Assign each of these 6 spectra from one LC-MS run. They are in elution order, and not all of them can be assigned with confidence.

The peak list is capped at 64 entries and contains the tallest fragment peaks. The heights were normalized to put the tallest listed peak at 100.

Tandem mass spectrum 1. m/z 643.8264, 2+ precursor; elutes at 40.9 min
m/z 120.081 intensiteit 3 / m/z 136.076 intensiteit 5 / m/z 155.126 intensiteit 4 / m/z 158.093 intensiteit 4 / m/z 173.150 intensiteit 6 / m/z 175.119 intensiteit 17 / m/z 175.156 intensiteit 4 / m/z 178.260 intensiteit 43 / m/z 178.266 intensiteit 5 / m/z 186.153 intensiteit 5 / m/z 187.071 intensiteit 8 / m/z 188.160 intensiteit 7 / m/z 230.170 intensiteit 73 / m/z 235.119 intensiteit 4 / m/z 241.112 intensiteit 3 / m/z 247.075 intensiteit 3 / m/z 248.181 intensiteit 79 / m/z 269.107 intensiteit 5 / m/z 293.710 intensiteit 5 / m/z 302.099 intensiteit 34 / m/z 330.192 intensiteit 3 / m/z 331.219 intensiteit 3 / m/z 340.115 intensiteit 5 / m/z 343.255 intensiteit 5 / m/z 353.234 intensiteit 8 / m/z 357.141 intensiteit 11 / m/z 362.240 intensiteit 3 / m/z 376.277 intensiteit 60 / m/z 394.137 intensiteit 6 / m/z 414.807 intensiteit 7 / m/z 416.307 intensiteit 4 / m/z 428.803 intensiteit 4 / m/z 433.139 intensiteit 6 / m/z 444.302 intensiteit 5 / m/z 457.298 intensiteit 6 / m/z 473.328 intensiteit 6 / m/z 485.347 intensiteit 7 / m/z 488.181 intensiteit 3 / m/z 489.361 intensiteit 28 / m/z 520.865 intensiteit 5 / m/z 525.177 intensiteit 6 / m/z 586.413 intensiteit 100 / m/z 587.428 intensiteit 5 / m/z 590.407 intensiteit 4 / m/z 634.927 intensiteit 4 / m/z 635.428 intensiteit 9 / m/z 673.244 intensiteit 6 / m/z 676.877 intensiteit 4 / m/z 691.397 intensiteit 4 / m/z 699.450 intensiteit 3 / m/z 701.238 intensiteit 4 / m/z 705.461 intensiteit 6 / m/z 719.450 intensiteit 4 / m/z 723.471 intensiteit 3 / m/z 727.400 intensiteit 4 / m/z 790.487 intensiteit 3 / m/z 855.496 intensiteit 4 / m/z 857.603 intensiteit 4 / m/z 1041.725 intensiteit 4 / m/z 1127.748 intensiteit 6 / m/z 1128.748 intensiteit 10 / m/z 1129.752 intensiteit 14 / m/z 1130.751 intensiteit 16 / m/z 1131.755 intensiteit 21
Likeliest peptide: GEDMMHPLK(+229.16) (confident, 99%)
Mods: a TMT 6/10/11-plex tag on K9
Elemental formula: C52[13C]4H92N13[15N]O16S2
Monoisotopic mass: 1285.6362 Da
Bonds covered: 7 of 8
Labelled peaks:
mz,ion
187.071,b2
230.170,tag ion
302.099,b3
362.240,y4²⁺
376.277,y1
433.139,b4
489.361,y2
586.413,y3
673.244,a6
701.238,b6
705.461,y4-H2O
723.471,y4

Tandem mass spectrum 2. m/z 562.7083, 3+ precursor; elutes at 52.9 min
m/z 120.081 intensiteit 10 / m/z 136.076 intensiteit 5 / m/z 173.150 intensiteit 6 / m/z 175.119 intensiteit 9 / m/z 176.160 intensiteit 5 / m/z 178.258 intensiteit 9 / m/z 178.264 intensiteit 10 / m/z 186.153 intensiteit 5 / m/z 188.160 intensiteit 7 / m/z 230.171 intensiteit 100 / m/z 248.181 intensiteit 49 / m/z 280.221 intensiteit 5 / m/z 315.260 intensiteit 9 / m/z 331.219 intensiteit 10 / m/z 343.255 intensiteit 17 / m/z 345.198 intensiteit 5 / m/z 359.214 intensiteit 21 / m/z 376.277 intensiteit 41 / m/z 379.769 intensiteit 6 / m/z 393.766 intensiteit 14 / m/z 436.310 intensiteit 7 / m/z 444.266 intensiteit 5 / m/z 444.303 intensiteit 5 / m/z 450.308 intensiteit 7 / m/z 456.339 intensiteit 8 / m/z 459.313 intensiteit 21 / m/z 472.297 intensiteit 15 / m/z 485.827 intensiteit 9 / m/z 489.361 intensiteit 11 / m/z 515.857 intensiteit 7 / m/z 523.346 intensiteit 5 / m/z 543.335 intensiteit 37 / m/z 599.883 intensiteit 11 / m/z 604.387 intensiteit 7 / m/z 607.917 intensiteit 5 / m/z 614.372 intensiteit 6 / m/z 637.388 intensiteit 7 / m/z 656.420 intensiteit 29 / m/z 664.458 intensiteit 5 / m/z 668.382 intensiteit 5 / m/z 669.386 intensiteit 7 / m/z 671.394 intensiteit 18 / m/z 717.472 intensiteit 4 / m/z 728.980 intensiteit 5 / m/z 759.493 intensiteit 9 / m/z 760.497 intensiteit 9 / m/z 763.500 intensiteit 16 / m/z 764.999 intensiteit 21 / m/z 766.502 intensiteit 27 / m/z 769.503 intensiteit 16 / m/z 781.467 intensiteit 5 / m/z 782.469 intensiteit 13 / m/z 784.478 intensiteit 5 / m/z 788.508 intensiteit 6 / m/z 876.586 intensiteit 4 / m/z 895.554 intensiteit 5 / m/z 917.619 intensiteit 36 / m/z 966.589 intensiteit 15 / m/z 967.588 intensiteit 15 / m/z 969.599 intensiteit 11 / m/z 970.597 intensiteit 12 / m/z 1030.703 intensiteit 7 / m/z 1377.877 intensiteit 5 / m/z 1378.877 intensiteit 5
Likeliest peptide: (+229.16)-EIAIIPSK(+229.16)K(+229.16) (confident, 98%)
Mods: a TMT 6/10/11-plex tag on the N-terminus, a TMT 6/10/11-plex tag on K8 and a TMT 6/10/11-plex tag on K9
Elemental formula: C70[13C]12H143N14[15N]3O19
Monoisotopic mass: 1685.1060 Da
Bonds covered: 6 of 8
Labelled peaks:
mz,ion
230.171,tag ion
331.219,a1
359.214,b1
376.277,y1
444.303,a2
450.308,y4-H2O²⁺
459.313,y4²⁺
472.297,b2
515.857,y5²⁺
543.335,b3
607.917,y7²⁺
656.420,b4
664.458,y8²⁺
769.503,b5
917.619,y4
1030.703,y5

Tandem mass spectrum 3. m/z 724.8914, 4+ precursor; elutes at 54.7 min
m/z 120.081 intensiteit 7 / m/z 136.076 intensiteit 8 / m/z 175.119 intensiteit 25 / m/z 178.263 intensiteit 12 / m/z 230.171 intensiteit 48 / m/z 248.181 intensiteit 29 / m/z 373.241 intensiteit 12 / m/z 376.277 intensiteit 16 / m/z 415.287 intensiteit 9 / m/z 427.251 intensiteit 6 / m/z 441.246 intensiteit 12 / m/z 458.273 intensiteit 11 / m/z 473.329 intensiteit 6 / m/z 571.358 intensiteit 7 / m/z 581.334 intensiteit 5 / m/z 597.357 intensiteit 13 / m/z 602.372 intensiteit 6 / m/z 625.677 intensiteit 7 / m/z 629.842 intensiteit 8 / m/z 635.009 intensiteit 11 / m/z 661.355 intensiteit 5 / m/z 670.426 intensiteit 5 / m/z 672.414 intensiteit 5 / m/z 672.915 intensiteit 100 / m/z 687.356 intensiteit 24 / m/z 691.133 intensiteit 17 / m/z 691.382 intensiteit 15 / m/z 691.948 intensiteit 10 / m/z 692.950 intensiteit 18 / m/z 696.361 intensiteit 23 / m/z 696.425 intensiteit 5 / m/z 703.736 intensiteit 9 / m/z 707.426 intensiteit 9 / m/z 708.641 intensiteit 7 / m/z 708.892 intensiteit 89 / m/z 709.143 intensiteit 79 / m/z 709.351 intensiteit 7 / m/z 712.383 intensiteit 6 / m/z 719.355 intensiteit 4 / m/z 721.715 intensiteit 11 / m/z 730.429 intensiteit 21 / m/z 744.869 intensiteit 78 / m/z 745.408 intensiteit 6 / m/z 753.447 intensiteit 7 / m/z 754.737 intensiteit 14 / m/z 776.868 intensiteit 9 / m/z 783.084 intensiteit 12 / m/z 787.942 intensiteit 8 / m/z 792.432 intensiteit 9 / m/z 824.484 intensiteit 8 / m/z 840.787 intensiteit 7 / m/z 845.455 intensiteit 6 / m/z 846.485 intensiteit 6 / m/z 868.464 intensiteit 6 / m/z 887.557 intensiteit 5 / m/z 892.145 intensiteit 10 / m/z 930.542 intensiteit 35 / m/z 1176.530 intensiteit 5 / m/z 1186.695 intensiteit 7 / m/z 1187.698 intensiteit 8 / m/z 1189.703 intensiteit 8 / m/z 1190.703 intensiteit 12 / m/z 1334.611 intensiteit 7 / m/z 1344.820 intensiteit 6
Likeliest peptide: (+229.16)-M(+15.99)NLGVGAYRDDN(+0.98)GK(+229.16)PYVLPSVR (confident, 99%)
Mods: a TMT 6/10/11-plex tag on the N-terminus, oxidation on M1, deamidation on N12 and a TMT 6/10/11-plex tag on K14
Elemental formula: C122[13C]8H208N32[15N]2O38S
Monoisotopic mass: 2895.5319 Da
Bonds covered: 11 of 21
Labelled peaks:
mz,ion
136.076,Y immonium
175.119,y1
230.171,tag ion
427.251,b2-CH4SO
441.246,y4-NH3
458.273,y4
571.358,y5
597.357,b4-CH4SO
661.355,b4
670.426,y6
672.915,y10²⁺
696.425,b5-CH4SO
708.892,precursor-CH4SO⁴⁺
709.143,precursor-CH4SO⁴⁺ iso1
719.355,b11²⁺
730.429,y11²⁺
753.447,b6-CH4SO
776.868,b12²⁺
787.942,y12²⁺
824.484,b7-CH4SO
840.787,y21³⁺
845.455,y13²⁺
930.542,y8
1344.820,y10

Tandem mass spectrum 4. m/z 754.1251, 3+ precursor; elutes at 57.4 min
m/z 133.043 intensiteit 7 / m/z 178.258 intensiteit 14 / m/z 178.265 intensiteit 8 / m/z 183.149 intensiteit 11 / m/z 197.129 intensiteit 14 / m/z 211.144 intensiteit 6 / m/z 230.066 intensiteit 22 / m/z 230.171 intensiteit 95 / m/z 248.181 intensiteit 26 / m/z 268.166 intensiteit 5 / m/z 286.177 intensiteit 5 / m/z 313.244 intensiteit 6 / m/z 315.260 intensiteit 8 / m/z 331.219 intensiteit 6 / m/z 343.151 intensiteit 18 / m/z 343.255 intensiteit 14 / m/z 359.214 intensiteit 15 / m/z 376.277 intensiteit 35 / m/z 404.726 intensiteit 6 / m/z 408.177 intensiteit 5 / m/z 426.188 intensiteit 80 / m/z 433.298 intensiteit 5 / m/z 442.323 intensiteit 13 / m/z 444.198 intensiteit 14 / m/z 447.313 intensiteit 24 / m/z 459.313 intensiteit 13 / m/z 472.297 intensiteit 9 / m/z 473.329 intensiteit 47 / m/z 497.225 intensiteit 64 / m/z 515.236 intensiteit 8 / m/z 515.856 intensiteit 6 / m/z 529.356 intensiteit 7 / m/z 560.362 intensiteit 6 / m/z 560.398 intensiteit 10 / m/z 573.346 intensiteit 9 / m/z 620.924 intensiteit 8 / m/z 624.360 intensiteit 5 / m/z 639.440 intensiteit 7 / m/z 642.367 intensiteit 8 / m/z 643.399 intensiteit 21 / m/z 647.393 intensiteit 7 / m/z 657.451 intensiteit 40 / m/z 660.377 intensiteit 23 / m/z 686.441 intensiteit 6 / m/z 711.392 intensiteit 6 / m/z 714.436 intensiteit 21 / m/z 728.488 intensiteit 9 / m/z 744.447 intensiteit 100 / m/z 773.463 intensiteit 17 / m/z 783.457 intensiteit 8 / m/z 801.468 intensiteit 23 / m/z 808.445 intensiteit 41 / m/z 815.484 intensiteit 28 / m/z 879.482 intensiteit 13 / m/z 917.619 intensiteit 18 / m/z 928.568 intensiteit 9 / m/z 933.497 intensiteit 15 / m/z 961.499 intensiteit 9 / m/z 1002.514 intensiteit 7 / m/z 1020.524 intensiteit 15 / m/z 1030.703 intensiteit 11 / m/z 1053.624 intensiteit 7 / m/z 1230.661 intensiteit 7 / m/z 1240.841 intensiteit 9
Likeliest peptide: (+229.16)-ELTSIC(+57.02)SPIISK(+229.16)PK(+229.16) (confident, 99%)
Mods: a TMT 6/10/11-plex tag on the N-terminus, carbamidomethylation on C6, a TMT 6/10/11-plex tag on K12 and a TMT 6/10/11-plex tag on K14
Elemental formula: C93[13C]12H181N20[15N]3O28S
Monoisotopic mass: 2259.3481 Da
Bonds covered: 11 of 13
Labelled peaks:
mz,ion
133.043,C(cam) immonium
230.171,tag ion
331.219,a1
359.214,b1
376.277,y1
459.313,y4²⁺
472.297,b2
473.329,y2
515.856,y5²⁺
573.346,b3
620.924,y7²⁺
642.367,b4-H2O
660.377,b4
773.463,b5
917.619,y4
933.497,b6
1002.514,b7-H2O
1020.524,b7
1030.703,y5
1230.661,b9
1240.841,y7

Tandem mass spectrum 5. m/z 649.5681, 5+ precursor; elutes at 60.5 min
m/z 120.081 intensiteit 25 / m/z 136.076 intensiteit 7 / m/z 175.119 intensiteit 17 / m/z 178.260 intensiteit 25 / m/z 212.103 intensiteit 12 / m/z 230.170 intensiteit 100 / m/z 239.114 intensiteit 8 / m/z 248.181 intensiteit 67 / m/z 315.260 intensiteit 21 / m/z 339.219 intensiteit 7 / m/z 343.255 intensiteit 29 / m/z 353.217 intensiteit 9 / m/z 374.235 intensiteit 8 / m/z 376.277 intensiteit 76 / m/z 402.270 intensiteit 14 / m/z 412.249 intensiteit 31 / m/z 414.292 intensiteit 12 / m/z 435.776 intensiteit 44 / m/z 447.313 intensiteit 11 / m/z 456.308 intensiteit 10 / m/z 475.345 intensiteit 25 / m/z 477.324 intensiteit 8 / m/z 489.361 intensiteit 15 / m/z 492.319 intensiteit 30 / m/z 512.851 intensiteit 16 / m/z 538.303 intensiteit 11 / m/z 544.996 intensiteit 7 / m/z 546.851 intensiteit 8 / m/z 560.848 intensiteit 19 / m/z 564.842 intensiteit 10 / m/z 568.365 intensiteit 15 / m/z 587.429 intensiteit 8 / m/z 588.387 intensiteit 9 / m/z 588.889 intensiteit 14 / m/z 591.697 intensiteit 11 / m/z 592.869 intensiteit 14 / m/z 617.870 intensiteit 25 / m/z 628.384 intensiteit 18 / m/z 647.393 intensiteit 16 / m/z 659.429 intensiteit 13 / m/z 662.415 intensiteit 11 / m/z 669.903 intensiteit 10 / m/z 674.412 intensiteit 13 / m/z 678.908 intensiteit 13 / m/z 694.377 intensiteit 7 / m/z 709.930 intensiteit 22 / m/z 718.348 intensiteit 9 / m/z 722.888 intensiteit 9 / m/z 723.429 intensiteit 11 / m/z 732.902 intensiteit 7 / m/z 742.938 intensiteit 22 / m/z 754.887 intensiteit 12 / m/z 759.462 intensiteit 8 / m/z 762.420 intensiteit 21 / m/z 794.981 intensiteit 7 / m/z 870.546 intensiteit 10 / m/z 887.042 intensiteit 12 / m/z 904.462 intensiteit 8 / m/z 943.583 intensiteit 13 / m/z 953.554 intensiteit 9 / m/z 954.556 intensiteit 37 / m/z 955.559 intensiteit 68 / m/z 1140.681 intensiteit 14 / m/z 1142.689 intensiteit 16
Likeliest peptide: (+229.16)-K(+229.16)PADLHNLAPGAHPPFLTFNGDVK(+229.16) (probable, 85%)
Mods: a TMT 6/10/11-plex tag on the N-terminus, a TMT 6/10/11-plex tag on K1 and a TMT 6/10/11-plex tag on K24
Elemental formula: C142[13C]12H238N35[15N]3O38
Monoisotopic mass: 3242.8173 Da
Bonds covered: 10 of 23
Labelled peaks:
mz,ion
120.081,F immonium
230.170,tag ion
374.235,b6³⁺
376.277,y1
412.249,b7³⁺
435.776,b4²⁺
475.345,y2
492.319,b5²⁺
560.848,b6²⁺
587.429,b1
617.870,b7²⁺
647.393,y4
674.412,b8²⁺
709.930,b9²⁺
870.546,b4

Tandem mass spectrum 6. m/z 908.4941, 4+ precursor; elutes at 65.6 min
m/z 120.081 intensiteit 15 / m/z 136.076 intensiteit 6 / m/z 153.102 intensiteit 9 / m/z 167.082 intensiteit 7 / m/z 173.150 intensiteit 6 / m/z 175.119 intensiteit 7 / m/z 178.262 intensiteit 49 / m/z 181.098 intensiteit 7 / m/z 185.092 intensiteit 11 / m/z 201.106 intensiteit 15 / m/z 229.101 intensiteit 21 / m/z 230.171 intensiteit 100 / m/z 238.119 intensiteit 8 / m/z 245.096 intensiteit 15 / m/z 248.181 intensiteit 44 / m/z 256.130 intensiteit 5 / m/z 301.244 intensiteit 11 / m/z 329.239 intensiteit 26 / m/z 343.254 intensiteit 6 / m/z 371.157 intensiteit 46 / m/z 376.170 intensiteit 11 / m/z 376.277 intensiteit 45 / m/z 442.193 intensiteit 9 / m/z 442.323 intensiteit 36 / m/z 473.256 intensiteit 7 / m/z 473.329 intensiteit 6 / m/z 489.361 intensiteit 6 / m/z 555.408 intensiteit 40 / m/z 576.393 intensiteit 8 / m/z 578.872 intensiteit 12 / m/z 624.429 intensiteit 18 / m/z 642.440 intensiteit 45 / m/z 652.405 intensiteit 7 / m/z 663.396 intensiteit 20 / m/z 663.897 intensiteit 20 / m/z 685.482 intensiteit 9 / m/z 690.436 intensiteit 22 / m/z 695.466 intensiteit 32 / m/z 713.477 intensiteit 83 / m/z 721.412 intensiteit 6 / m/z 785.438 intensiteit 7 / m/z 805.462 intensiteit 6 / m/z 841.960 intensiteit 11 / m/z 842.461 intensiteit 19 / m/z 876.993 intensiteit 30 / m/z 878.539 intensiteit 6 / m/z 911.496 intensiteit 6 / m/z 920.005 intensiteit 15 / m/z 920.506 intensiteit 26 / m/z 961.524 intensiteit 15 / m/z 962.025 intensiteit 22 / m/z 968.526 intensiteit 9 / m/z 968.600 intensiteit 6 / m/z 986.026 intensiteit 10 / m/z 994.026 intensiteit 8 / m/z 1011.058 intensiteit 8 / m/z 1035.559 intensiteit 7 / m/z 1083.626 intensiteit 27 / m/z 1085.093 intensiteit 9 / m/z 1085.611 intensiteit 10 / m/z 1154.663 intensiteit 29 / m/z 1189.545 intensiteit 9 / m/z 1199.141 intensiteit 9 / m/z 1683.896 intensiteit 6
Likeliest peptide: (+229.16)-VIISSPSADAPM(+15.99)FVMGVNQDK(+229.16)YDNSLK(+229.16) selected as M+1 (unlikely, 25%); else (+229.16)-VIISSPSADAPMFVM(+15.99)GVNQDK(+229.16)YDNSLK(+229.16) selected as M+1 (unlikely, 25%); else (+229.16)-VIISSPSADAPM(+15.99)FVMGVN(+0.98)QDK(+229.16)YDNSLK(+229.16) (unlikely, 20%); else (+229.16)-VIISSPSADAPM(+15.99)FVMGVNQ(+0.98)DK(+229.16)YDNSLK(+229.16) (unlikely, 15%)
Labelled peaks (top candidate):
mz,ion
120.081,F immonium
136.076,Y immonium
230.171,tag ion
238.119,internal-PSA-H2O
256.130,internal-PSA
301.244,a1
329.239,b1
371.157,internal-PSAD
376.277,y1
442.193,internal-PSADA
442.323,b2
489.361,y2
555.408,b3
576.393,y3
624.429,b4-H2O
642.440,b4
663.396,y7²⁺
663.897,y7²⁺ iso1
690.436,y4
805.462,y5
841.960,y10²⁺
842.461,y10²⁺ iso1
911.496,y12-NH3²⁺
920.005,y12²⁺
920.506,y12²⁺ iso1
968.526,y6

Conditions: The sample under study is from Cricetulus griseus. Conditions of this sample: tmt channels: CHO-K1-IgG cells, CHL-YN-IgG cells, lung tissue (triplicates); fraction: 24. Proteolysis: trypsin. Instrument used: Orbitrap Fusion Lumos. Fragmentation used: HCD.